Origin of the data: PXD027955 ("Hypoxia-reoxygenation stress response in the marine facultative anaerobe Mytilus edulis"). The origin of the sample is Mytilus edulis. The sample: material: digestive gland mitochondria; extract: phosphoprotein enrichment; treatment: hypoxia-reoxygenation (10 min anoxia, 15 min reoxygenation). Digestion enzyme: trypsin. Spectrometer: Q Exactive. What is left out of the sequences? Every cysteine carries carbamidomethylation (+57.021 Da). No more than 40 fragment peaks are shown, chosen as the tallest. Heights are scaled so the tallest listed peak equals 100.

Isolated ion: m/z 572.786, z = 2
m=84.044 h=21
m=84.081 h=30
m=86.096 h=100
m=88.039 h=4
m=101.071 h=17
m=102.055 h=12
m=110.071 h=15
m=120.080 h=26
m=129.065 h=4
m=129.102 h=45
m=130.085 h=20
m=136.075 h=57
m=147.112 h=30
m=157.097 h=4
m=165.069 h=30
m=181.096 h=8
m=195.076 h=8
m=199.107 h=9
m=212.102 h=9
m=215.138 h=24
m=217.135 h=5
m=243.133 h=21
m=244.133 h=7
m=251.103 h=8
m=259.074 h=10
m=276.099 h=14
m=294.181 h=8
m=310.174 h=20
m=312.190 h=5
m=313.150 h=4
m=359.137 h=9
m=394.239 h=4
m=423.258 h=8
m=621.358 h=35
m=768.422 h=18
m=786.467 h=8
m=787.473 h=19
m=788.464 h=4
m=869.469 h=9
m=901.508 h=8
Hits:
1) M[+15.9949]QTFPTLYK | high
Formula: C53H81N11O15S | Theoretical neutral mass: 1143.5634 Da | Bond coverage: 6 of 8 | Protein: SLC25A2_15 (MEDL_43792, A0A8S3TBP2) | Protein positions: 66-74 | Species: Mytilus edulis | Observed mass: 1143.557 Da | Residues whose order the peaks leave open: M1-Q2, P5-T6
Fragment matches:
147.112 y1
310.174 y2
423.258 y3
621.358 y5
768.422 y6
869.469 y7
276.099 b2
129.102 y1-H2O
130.085 y1-NH3
212.102 b2-CH4SO
259.074 b2-NH3
313.150 b3-CH4SO
359.137 b3-H2O
181.096 internal-PT-H2O
199.107 internal-PT
215.138 internal-TL
294.181 internal-PTL-H2O
312.190 internal-PTL
84.044 Q-NH3 immonium
84.081 K-NH3 immonium
86.096 L/I immonium
101.071 Q immonium
120.080 F immonium
136.075 Y immonium